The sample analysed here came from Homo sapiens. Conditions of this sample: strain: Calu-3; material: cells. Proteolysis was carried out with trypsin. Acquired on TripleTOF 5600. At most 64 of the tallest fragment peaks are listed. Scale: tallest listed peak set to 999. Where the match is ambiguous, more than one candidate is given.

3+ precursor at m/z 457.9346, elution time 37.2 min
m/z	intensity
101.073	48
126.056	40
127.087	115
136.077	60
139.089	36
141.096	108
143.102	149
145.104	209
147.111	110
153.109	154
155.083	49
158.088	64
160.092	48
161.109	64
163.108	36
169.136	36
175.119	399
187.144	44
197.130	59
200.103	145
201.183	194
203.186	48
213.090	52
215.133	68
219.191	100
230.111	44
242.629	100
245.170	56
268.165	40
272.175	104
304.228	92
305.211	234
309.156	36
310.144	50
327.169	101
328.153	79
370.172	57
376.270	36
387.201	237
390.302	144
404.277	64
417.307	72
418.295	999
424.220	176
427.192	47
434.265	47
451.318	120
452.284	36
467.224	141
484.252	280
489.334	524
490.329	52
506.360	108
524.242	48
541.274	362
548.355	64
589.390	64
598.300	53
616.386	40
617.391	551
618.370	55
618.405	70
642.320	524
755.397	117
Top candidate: [+304.2054]-IAQITGPPDR (99%)
Modifications: an iTRAQ 8-plex tag on the N-terminus; Elemental formula: C53[13C]7H102N17[15N]O18; Theoretical neutral mass: 1370.7825 Da; Error: -0.4 ppm; Matched intensity: 60%; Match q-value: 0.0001; Protein: Far upstream element-binding protein 1 (FUBP1, Q96AE4); Precursor neutral mass: 1370.782 Da; Stretches of unproven order: P8-D9
Fragment annotation:
| m/z | ion |
|---|---|
| 127.09 | int(GP-CO) |
| 155.08 | int(GP) |
| 175.12 | y1 |
| 200.10 | int(AQ) |
| 242.63 | y4++ |
| 305.21 | whole tag |
| 370.17 | y3-NH3 |
| 387.20 | y3 |
| 390.30 | a1 |
| 418.30 | b1 |
| 467.22 | y4-NH3 |
| 484.25 | y4 |
| 489.33 | b2 |
| 524.24 | y5-NH3 |
| 541.27 | y5 |
| 589.39 | a3 |
| 617.39 | b3 |
| 642.32 | y6 |
| 755.40 | y7 |